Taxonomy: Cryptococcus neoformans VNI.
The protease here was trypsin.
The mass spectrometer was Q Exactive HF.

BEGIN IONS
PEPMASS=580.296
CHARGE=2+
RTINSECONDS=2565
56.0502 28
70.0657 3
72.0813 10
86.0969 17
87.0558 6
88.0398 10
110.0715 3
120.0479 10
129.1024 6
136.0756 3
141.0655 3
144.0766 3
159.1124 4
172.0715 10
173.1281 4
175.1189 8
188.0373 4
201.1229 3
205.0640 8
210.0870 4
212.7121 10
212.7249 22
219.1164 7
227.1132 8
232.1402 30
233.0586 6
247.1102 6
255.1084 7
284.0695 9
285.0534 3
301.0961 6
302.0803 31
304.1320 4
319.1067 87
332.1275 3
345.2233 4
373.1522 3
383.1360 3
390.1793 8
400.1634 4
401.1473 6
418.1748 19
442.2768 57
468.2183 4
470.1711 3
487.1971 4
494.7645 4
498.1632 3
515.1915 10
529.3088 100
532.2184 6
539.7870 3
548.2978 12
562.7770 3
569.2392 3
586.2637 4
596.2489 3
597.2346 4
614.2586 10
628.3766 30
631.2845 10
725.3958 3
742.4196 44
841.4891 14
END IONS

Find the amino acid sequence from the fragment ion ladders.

The neutral mass of the precursor (m/z 580.296, 2+) is 1158.577 Da.

y series (read from the C-terminus; start 19.018, water plus a proton):
y1 175.1189: +156.1011 = R
y2 232.1402: +57.0213 = G
y3 345.2233: +113.0831 = L/I
y4 442.2768: +97.0535 = P
y5 529.3088: +87.0320 = S
y6 628.3766: +99.0678 = V
y7 742.4196: +114.0430 = N
y8 841.4891: +99.0695 = V
Gap between the last y ion and the whole peptide (MH+): 318.10 = an unassigned stretch

b ladder, read from the N-terminal end, beginning with a proton (1.007):
b2 172.0715: +171.0642 = possibly G + N (order not shown)
b3 319.1067: +147.0352 = M(+15.99)
b4 418.1748: +99.0681 = V
b5 532.2184: +114.0436 = N
b6 631.2845: +99.0661 = V

Combined: [171.0642]M[Oxidation]VNVSPLGR. These steps give only the mass of each gap. Mass does not tell L from I, so L stands for either.

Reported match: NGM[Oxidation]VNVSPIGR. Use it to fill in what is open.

The gap of 171.0642 is NG, calculated 171.064.
The peptide's calculated mass is 1158.582 Da.

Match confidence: 0.99
Peak annotations: 70.0657 [imm. P] | 72.0813 [imm. V] | 86.0969 [imm. L/I] | 87.0558 [a1] | 144.0766 [a2] | 172.0715 [b2] | 175.1189 [y1] | 205.0640 [int GM[Oxidation]] | 219.1164 [int M[Oxidation]V-CO] | 232.1402 [y2] | 247.1102 [int M[Oxidation]V] | 255.1084 [b3-CH4SO] | 301.0961 [b3-H2O] | 302.0803 [b3-NH3] | 304.1320 [int GM[Oxidation]V] | 319.1067 [b3] | 345.2233 [y3] | 390.1793 [a4] | 400.1634 [b4-H2O] | 401.1473 [b4-NH3] | 418.1748 [b4] | 442.2768 [y4] | 468.2183 [b5-CH4SO] | 494.7645 [y9²⁺] | 515.1915 [b5-NH3] | 529.3088 [y5] | 532.2184 [b5] | 548.2978 [precursor-CH4SO²⁺] | 614.2586 [b6-NH3] | 628.3766 [y6] | 631.2845 [b6] | 725.3958 [y7-NH3] | 742.4196 [y7] | 841.4891 [y8]